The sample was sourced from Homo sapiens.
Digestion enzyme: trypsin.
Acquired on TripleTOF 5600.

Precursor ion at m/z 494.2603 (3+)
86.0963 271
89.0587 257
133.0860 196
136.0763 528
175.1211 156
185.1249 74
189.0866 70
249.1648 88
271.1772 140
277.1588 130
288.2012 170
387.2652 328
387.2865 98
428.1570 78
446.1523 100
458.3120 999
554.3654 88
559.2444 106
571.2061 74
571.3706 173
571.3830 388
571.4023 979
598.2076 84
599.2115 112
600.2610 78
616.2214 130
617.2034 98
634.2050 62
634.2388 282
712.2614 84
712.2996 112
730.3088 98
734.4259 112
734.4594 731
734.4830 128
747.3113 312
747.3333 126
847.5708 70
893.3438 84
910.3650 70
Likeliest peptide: TSSEDNLYLAVLR (0.99)
Molecular formula: C64H105N17O23
Matched intensity: 60%
Bond coverage: 8 of 12
Source protein: Isoform 4 of Plectin (PLEC, Q15149-4)
Location: 19-31
Protein's organism: Homo sapiens
Order not shown by the fragments: T1-S2, S3-N6
Assigned peaks: imm(L/I) = 86.10, imm(Y) = 136.08, y_1 = 175.12, b_2 = 189.09, y_2-NH3 = 271.18, y_2 = 288.20, y_3 = 387.27, internal SEDN = 446.15, y_4 = 458.31, y_5-NH3 = 554.37, y_5 = 571.38, b_6-H2O = 616.22, b_6-NH3 = 617.20, b_6 = 634.24, y_6 = 734.46, b_7 = 747.31, b_8-NH3 = 893.34, b_8 = 910.37